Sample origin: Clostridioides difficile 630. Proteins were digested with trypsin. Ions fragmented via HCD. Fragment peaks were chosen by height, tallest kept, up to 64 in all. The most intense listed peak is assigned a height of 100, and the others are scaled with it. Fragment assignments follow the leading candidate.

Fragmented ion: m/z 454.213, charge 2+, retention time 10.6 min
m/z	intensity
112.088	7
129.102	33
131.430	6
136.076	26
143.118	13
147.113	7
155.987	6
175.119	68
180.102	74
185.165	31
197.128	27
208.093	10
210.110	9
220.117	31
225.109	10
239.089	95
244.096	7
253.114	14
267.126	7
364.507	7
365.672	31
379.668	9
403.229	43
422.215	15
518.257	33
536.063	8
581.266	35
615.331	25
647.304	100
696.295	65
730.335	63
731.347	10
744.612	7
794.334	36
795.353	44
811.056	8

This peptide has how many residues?
The peptide has 7 residues.

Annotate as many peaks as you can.
y1 +R (175.12); y3 +LD (403.23); y4 +D (518.26); y5 +E (647.30); y6 +M[+15.9949] (794.33); y6-CH4SO (730.34); b2-CH4SO (197.13); parent-CH4SO^2+ (422.22); imm R-NH3 (112.09)

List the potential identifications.
IM[+15.9949]EDLDR [high, 99%]

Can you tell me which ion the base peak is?
At m/z 647.304 the ion is y5, which denotes the last 5 residues (EDLDR), charge 1+.

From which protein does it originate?
Membrane protein (CD630_18010, Q187B2), residues 220 to 226.

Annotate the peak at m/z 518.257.
m/z 518.257 represents y4, namely the last 4 residues (DLDR), charge 1+.

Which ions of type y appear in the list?
y1, y3, y4, y5 and y6.